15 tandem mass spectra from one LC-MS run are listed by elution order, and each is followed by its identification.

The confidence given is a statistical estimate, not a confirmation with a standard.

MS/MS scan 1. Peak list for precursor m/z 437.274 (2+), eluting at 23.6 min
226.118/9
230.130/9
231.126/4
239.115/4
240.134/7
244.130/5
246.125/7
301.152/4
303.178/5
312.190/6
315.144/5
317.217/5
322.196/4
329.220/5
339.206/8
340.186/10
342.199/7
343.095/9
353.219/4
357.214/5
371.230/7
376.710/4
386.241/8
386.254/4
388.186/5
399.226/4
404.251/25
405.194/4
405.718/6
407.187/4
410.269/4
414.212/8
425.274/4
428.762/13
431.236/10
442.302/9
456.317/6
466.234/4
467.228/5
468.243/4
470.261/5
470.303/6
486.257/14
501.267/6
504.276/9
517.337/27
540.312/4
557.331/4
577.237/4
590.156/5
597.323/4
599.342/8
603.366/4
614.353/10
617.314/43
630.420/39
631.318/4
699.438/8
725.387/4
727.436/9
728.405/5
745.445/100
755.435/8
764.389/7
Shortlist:
#1 KDLISGLK [0.90]
#2 KDLLSGLK [0.10]
The sequence fits with Ile and with Leu.
Chemical formula: C39H72N10O12
Precursor neutral mass: 872.533 Da
What each peak is (top candidate): 226.118: b(2)-H2O, 244.130: b(2), 317.217: y(3), 329.220: a(3), 339.206: b(3)-H2O, 340.186: b(3)-NH3, 357.214: b(3), 371.230: int. LISG, 386.241: y(4)-H2O, 404.251: y(4), 428.762: parent-NH3++, 442.302: a(4), 470.303: b(4), 517.337: y(5), 557.331: b(5), 597.323: b(6)-NH3, 614.353: b(6), 630.420: y(6), 699.438: a(7), 727.436: b(7), 745.445: y(7)

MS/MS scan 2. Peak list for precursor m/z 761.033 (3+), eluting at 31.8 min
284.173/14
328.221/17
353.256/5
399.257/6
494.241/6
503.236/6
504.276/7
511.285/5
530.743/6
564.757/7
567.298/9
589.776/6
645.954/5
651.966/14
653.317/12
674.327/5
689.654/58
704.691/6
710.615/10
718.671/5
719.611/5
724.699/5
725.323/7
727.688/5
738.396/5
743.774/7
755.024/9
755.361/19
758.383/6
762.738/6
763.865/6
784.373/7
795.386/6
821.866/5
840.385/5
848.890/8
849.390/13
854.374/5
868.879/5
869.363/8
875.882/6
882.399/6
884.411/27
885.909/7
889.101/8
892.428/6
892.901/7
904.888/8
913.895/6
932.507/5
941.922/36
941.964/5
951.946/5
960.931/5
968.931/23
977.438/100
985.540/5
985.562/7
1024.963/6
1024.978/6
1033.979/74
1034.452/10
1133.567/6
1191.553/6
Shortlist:
#1 TLIADAEFDREQHDEVQHK [0.99]
Chemical formula: C97H149N29O35
Precursor neutral mass: 2280.077 Da
What each peak is: 284.173: y(2), 328.221: b(3), 399.257: b(4), 651.966: y(16)+++, 653.317: y(10)++, 689.654: y(17)+++, 755.024: parent-H2O+++, 755.361: y(6), 763.865: b(13)++, 784.373: y(12)++, 840.385: y(13)-NH3++, 848.890: y(13)++, 849.390: y(13)++ M+1, 875.882: y(14)-NH3++, 884.411: y(14)++, 885.909: b(15)++, 892.428: y(7), 941.922: y(15)++, 968.931: y(16)-NH3++, 977.438: y(16)++, 1024.978: y(17)-H2O++, 1033.979: y(17)++

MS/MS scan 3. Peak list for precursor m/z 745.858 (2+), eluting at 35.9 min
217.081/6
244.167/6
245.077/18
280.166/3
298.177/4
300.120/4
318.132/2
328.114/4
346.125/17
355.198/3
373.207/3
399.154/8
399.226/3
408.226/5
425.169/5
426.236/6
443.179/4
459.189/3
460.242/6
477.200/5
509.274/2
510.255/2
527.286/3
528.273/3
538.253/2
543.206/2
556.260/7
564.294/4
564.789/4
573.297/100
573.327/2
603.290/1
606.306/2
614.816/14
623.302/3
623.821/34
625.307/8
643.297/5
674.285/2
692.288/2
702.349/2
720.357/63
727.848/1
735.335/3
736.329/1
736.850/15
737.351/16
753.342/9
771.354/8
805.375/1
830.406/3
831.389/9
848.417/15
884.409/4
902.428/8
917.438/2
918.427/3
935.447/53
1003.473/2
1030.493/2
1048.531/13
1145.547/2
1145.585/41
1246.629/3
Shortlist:
#1 DETPISQPYSEPK [0.99]
Chemical formula: C65H99N15O25
Precursor neutral mass: 1489.701 Da
What each peak is: 217.081: a(2), 244.167: y(2), 245.077: b(2), 280.166: int. PIS-H2O, 298.177: int. PIS, 318.132: a(3), 328.114: b(3)-H2O, 346.125: b(3), 355.198: y(3)-H2O, 373.207: y(3), 399.226: int. TPIS, 425.169: b(4)-H2O, 426.236: int. PISQ, 443.179: b(4), 460.242: y(4), 477.200: int. PYSE, 538.253: b(5)-H2O, 556.260: b(5), 564.294: y(10)-H2O++, 564.789: y(10)-NH3++, 573.297: y(10)++, 614.816: y(11)-H2O++, 623.302: y(5), 623.821: y(11)++, 643.297: b(6), 702.349: y(6)-H2O, 720.357: y(6), 736.850: parent-H2O++, 737.351: parent-H2O++ M+1, 753.342: b(7)-H2O, 771.354: b(7), 830.406: y(7)-H2O, 831.389: y(7)-NH3, 848.417: y(7), 917.438: y(8)-H2O, 918.427: y(8)-NH3, 935.447: y(8), 1048.531: y(9), 1145.585: y(10), 1246.629: y(11)

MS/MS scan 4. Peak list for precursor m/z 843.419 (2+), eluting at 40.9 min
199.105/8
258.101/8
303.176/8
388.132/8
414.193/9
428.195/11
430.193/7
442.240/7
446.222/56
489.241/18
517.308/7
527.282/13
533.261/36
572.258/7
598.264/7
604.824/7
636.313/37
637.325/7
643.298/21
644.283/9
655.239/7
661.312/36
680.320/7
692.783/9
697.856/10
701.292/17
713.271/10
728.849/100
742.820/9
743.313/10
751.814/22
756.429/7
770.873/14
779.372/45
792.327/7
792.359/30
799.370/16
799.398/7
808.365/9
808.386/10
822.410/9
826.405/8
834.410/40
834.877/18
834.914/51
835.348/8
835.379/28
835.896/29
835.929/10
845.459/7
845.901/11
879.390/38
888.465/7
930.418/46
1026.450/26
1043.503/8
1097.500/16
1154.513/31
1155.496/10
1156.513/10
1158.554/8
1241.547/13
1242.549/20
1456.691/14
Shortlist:
#1 KTPTTNLMYFGEQR [0.99]
Chemical formula: C74H116N20O23S
Precursor neutral mass: 1684.823 Da
What each peak is: 303.176: y(2), 489.241: y(4), 527.282: int. PTTNL, 636.313: y(5), 680.320: y(11)++, 728.849: y(12)++, 756.429: b(7), 770.873: y(13)-NH3++, 779.372: y(13)++, 799.370: y(6), 834.410: parent-H2O++, 834.914: parent-NH3++, 930.418: y(7), 1043.503: y(8), 1241.547: y(10)-NH3, 1456.691: y(12)

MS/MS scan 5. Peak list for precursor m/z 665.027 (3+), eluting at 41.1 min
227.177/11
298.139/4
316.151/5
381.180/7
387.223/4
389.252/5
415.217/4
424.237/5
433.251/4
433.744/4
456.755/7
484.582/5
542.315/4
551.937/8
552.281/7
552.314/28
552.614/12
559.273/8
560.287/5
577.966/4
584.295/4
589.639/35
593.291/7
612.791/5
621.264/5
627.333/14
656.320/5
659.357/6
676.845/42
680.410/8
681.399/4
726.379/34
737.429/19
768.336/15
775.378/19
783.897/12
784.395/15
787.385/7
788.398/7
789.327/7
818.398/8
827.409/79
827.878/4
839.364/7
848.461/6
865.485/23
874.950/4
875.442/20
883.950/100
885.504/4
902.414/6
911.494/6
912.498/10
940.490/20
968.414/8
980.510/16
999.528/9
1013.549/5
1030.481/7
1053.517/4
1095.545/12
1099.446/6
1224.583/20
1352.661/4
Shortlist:
#1 LIISDVKEEDQGKYTVR [0.95]
#2 LIISDVKEDEQGKYTVR [0.05]
The peaks leave doubt about the order of one residue pair.
Chemical formula: C87H145N23O30
Precursor neutral mass: 1992.059 Da
What each peak is (top candidate): 227.177: b(2), 298.139: int. ISD-H2O, 316.151: int. ISD, 415.217: int. ISDV, 542.315: b(5), 589.639: y(15)+++, 612.791: y(10)++, 627.333: y(16)+++, 659.357: parent-NH3+++, 676.845: y(11)++, 726.379: y(12)++, 775.378: y(13)-NH3++, 783.897: y(13)++, 784.395: y(13)++ M+1, 818.398: y(14)-H2O++, 827.409: y(14)++, 874.950: y(15)-H2O++, 875.442: y(15)-NH3++, 883.950: y(15)++, 940.490: y(16)++, 1095.545: y(9), 1224.583: y(10), 1352.661: y(11)

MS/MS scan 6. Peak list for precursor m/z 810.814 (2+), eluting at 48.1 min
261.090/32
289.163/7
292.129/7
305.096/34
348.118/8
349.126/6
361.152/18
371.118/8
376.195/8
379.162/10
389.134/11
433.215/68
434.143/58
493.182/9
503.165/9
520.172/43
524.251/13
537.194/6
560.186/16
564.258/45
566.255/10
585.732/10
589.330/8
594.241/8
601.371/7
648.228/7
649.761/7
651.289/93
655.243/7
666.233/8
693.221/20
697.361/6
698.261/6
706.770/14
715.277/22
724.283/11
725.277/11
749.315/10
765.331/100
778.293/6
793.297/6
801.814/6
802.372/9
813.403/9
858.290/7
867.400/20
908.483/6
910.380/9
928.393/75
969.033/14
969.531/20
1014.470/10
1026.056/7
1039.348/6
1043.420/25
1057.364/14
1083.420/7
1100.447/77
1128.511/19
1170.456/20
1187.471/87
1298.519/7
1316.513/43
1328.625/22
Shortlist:
#1 [Acetyl]-MMESGDYNSMGSNR [0.99]
Chemical formula: C62H97N19O26S3
Precursor neutral mass: 1619.613 Da
What each peak is: 261.090: int. ME, 289.163: y(2), 305.096: b(2), 376.195: y(3), 433.215: y(4), 434.143: b(3), 503.165: b(4)-H2O, 560.186: b(5)-H2O, 564.258: y(5), 585.732: y(11)-NH3++, 594.241: y(11)++, 649.761: y(12)-H2O++, 651.289: y(6), 693.221: b(6), 715.277: y(13)-H2O++, 724.283: y(13)++, 765.331: y(7), 801.814: parent-H2O++, 910.380: y(8)-H2O, 928.393: y(8), 1039.348: b(9)-H2O, 1043.420: y(9), 1057.364: b(9), 1083.420: y(10)-NH3, 1100.447: y(10), 1170.456: y(11)-NH3, 1187.471: y(11), 1298.519: y(12)-H2O, 1316.513: y(12)

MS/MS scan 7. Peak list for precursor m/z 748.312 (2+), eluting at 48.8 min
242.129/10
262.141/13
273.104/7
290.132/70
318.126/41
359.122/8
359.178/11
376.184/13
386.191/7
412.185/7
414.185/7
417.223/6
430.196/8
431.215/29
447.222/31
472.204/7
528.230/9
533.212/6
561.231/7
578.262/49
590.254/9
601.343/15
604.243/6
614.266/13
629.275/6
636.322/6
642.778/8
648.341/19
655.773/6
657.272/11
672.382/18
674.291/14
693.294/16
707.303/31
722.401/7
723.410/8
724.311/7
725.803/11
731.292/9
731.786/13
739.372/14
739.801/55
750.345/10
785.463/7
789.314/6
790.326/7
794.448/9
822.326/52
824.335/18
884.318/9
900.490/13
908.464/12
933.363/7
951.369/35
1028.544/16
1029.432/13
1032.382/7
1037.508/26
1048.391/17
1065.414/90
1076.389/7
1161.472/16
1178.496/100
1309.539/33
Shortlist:
#1 WMLNEDEMANDK [0.99]
Chemical formula: C62H94N16O23S2
Precursor neutral mass: 1494.609 Da
What each peak is: 262.141: y(2), 290.132: a(2), 318.126: b(2), 359.122: int. NED, 376.184: y(3), 430.196: y(4)-NH3, 431.215: b(3), 447.222: y(4), 472.204: int. LNED, 528.230: b(4)-NH3, 533.212: y(9)++, 561.231: y(5)-NH3, 578.262: y(5), 657.272: b(5)-NH3, 674.291: b(5), 707.303: y(6), 739.801: parent-NH3++, 789.314: b(6), 822.326: y(7), 933.363: y(8)-H2O, 951.369: y(8), 1032.382: b(8)-NH3, 1048.391: y(9)-NH3, 1065.414: y(9), 1161.472: y(10)-NH3, 1178.496: y(10), 1309.539: y(11)

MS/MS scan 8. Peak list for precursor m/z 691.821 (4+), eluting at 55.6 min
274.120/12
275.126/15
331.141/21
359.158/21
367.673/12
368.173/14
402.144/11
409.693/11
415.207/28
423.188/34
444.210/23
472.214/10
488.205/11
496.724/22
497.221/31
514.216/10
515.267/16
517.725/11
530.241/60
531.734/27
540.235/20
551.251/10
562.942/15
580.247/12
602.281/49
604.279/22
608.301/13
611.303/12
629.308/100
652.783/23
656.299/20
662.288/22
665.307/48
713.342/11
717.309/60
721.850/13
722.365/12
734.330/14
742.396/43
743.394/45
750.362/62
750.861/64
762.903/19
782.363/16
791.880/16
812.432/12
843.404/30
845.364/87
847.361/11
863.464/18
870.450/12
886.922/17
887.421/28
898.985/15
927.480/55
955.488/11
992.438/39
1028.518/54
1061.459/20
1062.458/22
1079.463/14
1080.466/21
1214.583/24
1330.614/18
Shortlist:
#1 HHQQADQFAW[Oxidation]GIDGETGQLVDMHK [0.99]
Chemical formula: C119H174N36O39S
Precursor neutral mass: 2763.255 Da
What each peak is: 274.120: int. AW[Oxidation], 275.126: b(2), 331.141: int. AW[Oxidation]G, 359.158: b(6)++, 415.207: y(3), 423.188: b(7)++, 488.205: b(8)-NH3++, 496.724: b(8)++, 514.216: b(4)-NH3, 530.241: y(4), 602.281: b(5), 611.303: y(5)-H2O, 629.308: y(5), 652.783: b(11)-H2O++, 656.299: y(12)-H2O++, 665.307: y(12)++, 713.342: y(13)-NH3++, 717.309: b(6), 721.850: y(13)++, 742.396: y(6), 750.362: y(14)++, 750.861: y(14)++ M+1, 845.364: b(7), 870.450: y(7), 886.922: y(16)++, 887.421: y(16)++ M+1, 927.480: y(8), 992.438: b(8), 1028.518: y(9), 1214.583: y(11)

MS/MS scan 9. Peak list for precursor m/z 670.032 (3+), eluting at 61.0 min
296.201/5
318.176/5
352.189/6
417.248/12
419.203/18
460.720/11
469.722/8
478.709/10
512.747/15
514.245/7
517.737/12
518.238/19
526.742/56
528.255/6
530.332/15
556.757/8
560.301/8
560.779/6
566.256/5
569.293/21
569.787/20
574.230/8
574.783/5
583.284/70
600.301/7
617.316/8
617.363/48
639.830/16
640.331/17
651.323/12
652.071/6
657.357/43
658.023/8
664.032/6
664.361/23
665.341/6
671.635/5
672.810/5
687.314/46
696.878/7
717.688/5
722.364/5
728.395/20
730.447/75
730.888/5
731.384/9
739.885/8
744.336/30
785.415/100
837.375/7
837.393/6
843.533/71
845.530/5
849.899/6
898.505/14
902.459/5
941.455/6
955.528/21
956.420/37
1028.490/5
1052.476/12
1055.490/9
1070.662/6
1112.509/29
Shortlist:
#1 ELRDHADTNIIISLVGNK [0.99]
Chemical formula: C86H146N26O29
Precursor neutral mass: 2007.074 Da
What each peak is: 318.176: y(3), 417.248: y(4), 419.203: b(7)++, 460.720: b(8)-H2O++, 469.722: b(8)++, 517.737: b(9)-H2O++, 518.238: b(9)-NH3++, 526.742: b(9)++, 530.332: y(5), 583.284: b(10)++, 617.363: y(6), 639.830: b(11)++, 640.331: b(11)++ M+1, 651.323: b(5), 664.032: parent-H2O+++, 664.361: parent-NH3+++, 722.364: b(6), 730.447: y(7), 730.888: b(13)-H2O++, 731.384: b(13)-NH3++, 739.885: b(13)++, 837.393: b(7), 843.533: y(8), 1052.476: b(9), 1070.662: y(10)

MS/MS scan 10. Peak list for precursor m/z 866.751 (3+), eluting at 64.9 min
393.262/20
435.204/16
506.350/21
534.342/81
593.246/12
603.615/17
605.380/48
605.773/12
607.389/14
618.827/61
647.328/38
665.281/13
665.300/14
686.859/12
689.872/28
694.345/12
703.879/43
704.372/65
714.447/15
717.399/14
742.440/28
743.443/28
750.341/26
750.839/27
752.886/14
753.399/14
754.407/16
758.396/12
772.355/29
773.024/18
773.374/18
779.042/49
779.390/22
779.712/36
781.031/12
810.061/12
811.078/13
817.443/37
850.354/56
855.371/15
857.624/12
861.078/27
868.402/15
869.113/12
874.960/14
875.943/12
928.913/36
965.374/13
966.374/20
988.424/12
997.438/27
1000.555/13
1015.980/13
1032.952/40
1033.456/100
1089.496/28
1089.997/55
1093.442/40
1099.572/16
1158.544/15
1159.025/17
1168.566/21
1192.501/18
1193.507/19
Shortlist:
#1 GLLHIAHPMEHGIVQDWNDMER [0.99]
Chemical formula: C113H172N34O33S2
Precursor neutral mass: 2597.231 Da
What each peak is: 435.204: y(3), 506.350: a(5), 534.342: b(5), 605.380: b(6), 618.827: b(11)++, 647.328: b(12)++, 703.879: b(13)++, 714.447: a(7), 742.440: b(7), 750.341: y(12)++, 750.839: y(12)++ M+1, 753.399: b(14)++, 772.355: y(19)+++, 817.443: b(15)++, 850.354: y(6), 861.078: parent-NH3+++, 874.960: b(16)++, 928.913: y(15)++, 965.374: y(7), 988.424: y(16)-H2O++, 997.438: y(16)++, 1032.952: y(17)++, 1089.496: y(18)++, 1089.997: y(18)++ M+1, 1093.442: y(8), 1099.572: b(10), 1192.501: y(9), 1193.507: y(9) M+1

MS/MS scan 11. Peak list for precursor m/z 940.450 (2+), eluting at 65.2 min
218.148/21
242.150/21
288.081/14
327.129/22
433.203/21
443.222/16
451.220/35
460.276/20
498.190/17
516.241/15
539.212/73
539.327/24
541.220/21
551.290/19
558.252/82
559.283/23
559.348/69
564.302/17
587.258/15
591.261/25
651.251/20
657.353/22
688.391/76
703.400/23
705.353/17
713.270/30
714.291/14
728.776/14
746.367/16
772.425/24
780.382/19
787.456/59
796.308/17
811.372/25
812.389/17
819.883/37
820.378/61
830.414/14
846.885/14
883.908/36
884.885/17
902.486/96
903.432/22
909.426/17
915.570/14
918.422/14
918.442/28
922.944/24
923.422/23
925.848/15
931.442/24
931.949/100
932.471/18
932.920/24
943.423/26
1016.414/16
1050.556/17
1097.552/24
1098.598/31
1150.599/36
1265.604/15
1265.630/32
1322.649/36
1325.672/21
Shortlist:
#1 LQSNDGDTFDVEVEIAK [0.99]
Chemical formula: C80H126N20O32
Precursor neutral mass: 1878.885 Da
What each peak is: 218.148: y(2), 242.150: b(2), 288.081: int. DGD, 443.222: b(4), 460.276: y(4), 541.220: b(5)-NH3, 558.252: b(5), 559.348: y(5), 688.391: y(6), 713.270: b(7)-NH3, 787.456: y(7), 811.372: y(15)-NH3++, 819.883: y(15)++, 820.378: y(15)++ M+1, 883.908: y(16)++, 902.486: y(8), 931.442: parent-H2O++, 931.949: parent-NH3++, 1150.599: y(10), 1265.630: y(11), 1322.649: y(12)

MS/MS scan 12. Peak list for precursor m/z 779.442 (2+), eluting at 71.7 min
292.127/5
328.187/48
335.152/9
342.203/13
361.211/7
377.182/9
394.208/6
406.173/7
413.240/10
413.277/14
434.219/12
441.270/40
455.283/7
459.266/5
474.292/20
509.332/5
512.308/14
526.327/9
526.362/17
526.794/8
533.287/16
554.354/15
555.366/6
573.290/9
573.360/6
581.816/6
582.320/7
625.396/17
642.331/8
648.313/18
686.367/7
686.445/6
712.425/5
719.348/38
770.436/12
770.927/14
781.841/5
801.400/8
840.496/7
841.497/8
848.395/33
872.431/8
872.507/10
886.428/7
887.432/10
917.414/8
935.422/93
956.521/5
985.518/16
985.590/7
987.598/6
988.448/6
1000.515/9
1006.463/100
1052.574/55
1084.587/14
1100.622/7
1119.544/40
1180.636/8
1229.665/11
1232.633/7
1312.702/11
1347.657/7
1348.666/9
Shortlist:
#1 KSIEDLDALVLDVK [0.99]
Chemical formula: C69H120N16O24
Precursor neutral mass: 1556.869 Da
What each peak is: 361.211: y(3), 474.292: y(4), 573.290: b(5), 573.360: y(5), 686.367: b(6), 686.445: y(6), 770.436: parent-H2O++, 770.927: parent-NH3++, 801.400: b(7), 872.431: b(8), 872.507: y(8), 985.518: b(9), 985.590: y(9), 1084.587: b(10), 1100.622: y(10), 1180.636: b(11)-NH3, 1229.665: y(11), 1312.702: b(12)

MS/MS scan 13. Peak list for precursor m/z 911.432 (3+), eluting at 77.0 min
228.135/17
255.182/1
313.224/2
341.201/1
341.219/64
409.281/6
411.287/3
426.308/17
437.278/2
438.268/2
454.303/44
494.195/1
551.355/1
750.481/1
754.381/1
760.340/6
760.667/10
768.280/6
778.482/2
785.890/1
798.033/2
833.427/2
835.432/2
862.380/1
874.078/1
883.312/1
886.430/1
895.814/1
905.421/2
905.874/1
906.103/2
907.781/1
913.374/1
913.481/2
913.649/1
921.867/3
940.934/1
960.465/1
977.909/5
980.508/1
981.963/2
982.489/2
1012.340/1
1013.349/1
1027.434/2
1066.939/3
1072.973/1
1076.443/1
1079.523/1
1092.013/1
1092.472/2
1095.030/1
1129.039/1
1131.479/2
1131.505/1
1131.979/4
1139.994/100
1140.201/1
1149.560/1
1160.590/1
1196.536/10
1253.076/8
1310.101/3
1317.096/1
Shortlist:
#1 INLIPQVINSGHFSTVEDC[Carbamidomethyl]C[Carbamidomethyl]WDK [0.90]
Chemical formula: C119H182N32O38S2
Precursor neutral mass: 2731.274 Da
What each peak is: 228.135: b(2), 313.224: a(3), 341.219: b(3), 426.308: a(4), 437.278: b(4)-NH3, 438.268: int. NLIP, 454.303: b(4), 551.355: b(5), 768.280: y(5), 778.482: b(7), 798.033: y(20)+++, 883.312: y(6), 905.421: parent-H2O+++, 977.909: y(16)++, 1012.340: y(7), 1013.349: y(7) M+1, 1027.434: y(17)++, 1131.479: y(19)-NH3++, 1131.979: y(19)-NH3++ M+1, 1139.994: y(19)++, 1196.536: y(20)++, 1253.076: y(21)++, 1310.101: y(22)++

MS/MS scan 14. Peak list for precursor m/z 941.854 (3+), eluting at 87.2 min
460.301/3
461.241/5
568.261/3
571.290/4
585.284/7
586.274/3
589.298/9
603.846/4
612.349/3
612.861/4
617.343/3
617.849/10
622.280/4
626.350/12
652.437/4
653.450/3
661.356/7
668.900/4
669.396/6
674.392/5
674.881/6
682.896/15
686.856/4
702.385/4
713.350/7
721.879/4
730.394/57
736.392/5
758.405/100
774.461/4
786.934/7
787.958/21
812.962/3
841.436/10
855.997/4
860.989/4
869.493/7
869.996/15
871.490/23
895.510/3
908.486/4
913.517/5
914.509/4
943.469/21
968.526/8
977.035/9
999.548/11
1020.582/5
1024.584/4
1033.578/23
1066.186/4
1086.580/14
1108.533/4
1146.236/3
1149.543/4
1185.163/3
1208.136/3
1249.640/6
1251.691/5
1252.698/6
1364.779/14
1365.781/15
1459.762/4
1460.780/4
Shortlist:
#1 LNDLEGAKPLSILPIYSQLPSDLQAK [0.90]
Chemical formula: C128H211N31O40
Precursor neutral mass: 2822.540 Da
What each peak is: 461.241: b(9)-NH3++, 568.261: b(5)-NH3, 585.284: b(5), 589.298: int. PIYSQ, 617.343: b(12)-H2O++, 626.350: b(12)++, 661.356: y(6), 682.896: b(13)++, 702.385: int. PIYSQL, 713.350: b(7), 721.879: y(13)-NH3++, 730.394: y(13)++, 758.405: y(7), 786.934: y(14)++, 787.958: b(15)++, 841.436: b(8), 860.989: b(16)-NH3++, 869.493: b(16)++, 871.490: y(8), 968.526: b(18)-NH3++, 977.035: b(18)++, 999.548: y(9), 1024.584: b(19)-H2O++, 1033.578: b(19)++, 1086.580: y(10), 1249.640: y(11), 1251.691: b(12), 1252.698: b(12) M+1, 1364.779: b(13), 1365.781: b(13) M+1, 1459.762: y(13)

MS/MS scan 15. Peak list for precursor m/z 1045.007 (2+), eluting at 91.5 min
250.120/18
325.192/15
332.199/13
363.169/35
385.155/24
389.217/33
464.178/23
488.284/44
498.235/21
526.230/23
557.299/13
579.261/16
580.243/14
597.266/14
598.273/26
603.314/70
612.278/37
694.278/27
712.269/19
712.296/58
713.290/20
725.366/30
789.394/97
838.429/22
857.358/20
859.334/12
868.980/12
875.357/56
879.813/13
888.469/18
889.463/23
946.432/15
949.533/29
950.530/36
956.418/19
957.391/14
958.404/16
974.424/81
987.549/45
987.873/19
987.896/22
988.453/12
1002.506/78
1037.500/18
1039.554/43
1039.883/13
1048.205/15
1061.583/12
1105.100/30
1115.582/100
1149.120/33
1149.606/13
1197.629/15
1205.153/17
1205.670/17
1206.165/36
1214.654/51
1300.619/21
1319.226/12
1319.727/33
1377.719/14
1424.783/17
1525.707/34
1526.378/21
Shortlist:
#1 TFNYADYVLNVWDVGGQK [0.99]
Chemical formula: C97H137N23O29
Precursor neutral mass: 2087.999 Da
What each peak is: 332.199: y(3), 363.169: b(3), 389.217: y(4), 464.178: int. NYAD, 488.284: y(5), 498.235: a(4), 526.230: b(4), 579.261: b(5)-H2O, 580.243: b(5)-NH3, 597.266: b(5), 603.314: y(6), 694.278: b(6)-H2O, 712.296: b(6), 789.394: y(7), 857.358: b(7)-H2O, 875.357: b(7), 888.469: y(8), 946.432: a(8), 956.418: b(8)-H2O, 957.391: b(8)-NH3, 974.424: b(8), 1002.506: y(9), 1115.582: y(10), 1197.629: y(11)-NH3, 1214.654: y(11), 1300.619: b(11), 1377.719: y(12)

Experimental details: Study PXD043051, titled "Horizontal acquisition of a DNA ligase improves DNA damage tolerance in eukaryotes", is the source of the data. Organism of origin: Adineta vaga. Recorded for this sample: material: whole animal soluble protein extract. Digestion: trypsin. Recorded on timsTOF Pro.